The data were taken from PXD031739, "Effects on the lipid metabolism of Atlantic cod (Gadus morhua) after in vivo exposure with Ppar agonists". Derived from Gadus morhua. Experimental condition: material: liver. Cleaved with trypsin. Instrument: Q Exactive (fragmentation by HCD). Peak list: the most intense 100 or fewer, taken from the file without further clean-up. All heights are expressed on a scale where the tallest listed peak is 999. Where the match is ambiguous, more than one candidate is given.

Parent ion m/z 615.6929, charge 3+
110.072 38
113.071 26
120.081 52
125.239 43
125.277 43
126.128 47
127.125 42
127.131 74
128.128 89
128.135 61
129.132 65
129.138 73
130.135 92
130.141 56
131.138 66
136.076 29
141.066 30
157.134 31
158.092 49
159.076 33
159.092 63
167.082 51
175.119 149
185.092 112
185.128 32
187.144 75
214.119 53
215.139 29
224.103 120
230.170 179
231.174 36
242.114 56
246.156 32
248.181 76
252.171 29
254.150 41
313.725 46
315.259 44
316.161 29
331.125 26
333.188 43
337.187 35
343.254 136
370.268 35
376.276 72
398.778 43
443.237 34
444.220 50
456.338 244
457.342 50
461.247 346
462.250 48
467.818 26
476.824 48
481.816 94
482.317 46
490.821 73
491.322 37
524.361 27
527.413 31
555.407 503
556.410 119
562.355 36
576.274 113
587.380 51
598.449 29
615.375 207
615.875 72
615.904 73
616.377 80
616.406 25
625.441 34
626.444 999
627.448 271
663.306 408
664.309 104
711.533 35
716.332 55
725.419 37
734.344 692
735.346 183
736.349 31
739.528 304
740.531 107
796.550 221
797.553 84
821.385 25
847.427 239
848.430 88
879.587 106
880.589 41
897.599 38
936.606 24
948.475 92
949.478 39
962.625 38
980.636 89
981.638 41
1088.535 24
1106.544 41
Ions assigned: 175.119 y1, 246.156 y2, 333.188 y3, 461.247 y4, 576.274 y5, 663.306 y6, 734.344 y7, 847.427 y8, 948.475 y9, 1106.544 y11, 343.254 b1, 456.338 b2, 555.407 b3, 626.444 b4, 739.528 b5, 796.550 b6, 897.599 b7, 158.092 y1-NH3, 316.161 y3-NH3, 443.237 y4-H2O, 444.220 y4-NH3, 716.332 y7-H2O, 1088.535 y11-H2O, 879.587 b7-H2O, 980.636 b8-H2O, 315.259 a1, 527.413 a3, 598.449 a4, 711.533 a5, 141.066 int. GT-H2O, 157.134 int. AL-CO, 159.076 int. GT, 185.128 int. AL, 187.144 int. TL-CO, 215.139 int. TL, 331.125 int. SDQ, 230.170 intact tag, 126.128 reporter ion, 127.125 reporter ion, 127.131 reporter ion, 128.128 reporter ion, 128.135 reporter ion, 129.132 reporter ion, 129.138 reporter ion, 130.135 reporter ion, 130.141 reporter ion, 131.138 reporter ion, 231.174 intact tag iso1, 457.342 b2 iso1, 462.250 y4 iso1, 556.410 b3 iso1, 627.448 b4 iso1, 664.309 y6 iso1, 735.346 y7 iso1, 736.349 y7 iso2, 740.531 b5 iso1, 797.553 b6 iso1, 848.430 y8 iso1, 880.589 b7-H2O iso1, 949.478 y9 iso1, 981.638 b8-H2O iso1
Sequence: [+229.1629]-LLVALGTTLASDQSAR
Assignment confidence: 0.99
Modified residues: a TMT 6/10/11-plex tag on the N-terminus
Calculated monoisotopic mass: 1844.0570 Da
Matched intensity: 78%
Backbone bonds with an ion: 15 of 15
Species: Gadus morhua